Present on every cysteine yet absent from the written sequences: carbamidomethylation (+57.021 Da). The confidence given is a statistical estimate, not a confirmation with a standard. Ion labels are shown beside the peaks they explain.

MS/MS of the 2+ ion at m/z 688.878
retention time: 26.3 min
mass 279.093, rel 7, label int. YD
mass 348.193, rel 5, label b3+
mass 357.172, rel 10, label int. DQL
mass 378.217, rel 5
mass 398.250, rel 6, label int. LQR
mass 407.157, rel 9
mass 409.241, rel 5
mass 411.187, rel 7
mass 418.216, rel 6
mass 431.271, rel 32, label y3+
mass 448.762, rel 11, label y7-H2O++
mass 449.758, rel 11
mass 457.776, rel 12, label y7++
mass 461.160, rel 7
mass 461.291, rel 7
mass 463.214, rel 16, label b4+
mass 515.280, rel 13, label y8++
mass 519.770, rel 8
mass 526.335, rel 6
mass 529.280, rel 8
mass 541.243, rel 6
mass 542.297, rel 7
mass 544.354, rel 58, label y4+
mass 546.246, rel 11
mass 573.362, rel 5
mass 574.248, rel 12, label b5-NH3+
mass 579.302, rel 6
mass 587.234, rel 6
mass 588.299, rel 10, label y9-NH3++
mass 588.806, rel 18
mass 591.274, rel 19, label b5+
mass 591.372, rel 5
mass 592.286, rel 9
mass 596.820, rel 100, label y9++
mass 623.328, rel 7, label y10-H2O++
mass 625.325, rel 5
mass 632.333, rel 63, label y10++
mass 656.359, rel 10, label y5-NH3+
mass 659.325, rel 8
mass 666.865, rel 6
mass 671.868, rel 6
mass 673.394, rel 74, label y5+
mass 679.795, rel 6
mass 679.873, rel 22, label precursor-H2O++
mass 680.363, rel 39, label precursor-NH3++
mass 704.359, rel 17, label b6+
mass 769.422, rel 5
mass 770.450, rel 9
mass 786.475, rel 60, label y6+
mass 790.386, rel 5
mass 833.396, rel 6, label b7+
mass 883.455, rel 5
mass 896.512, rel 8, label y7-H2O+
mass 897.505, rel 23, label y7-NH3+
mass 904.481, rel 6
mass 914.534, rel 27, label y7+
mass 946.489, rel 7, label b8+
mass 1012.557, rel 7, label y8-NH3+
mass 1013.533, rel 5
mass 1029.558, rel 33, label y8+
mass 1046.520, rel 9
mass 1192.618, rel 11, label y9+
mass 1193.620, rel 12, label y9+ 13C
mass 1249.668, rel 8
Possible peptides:
  LAYDQLELQRK: 99%
Chemical formula: C61H101N17O19
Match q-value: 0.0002
From protein: Tapemeasure protein (22, Q9B099)
Protein's organism: Mycobacterium phage
Precursor neutral mass: 1375.741 Da
Order not fixed by the main ion series: Q9-K11

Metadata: Sampled organism(s): Mycobacterium phage Bxb1. Highly purified mycobacteriophage Bxb1 particles were digested to identify the proteins associated with the phage particle. A single run of purified phage particles was analysed. The protease used was trypsin. Instrument | timsTOF Pro 2.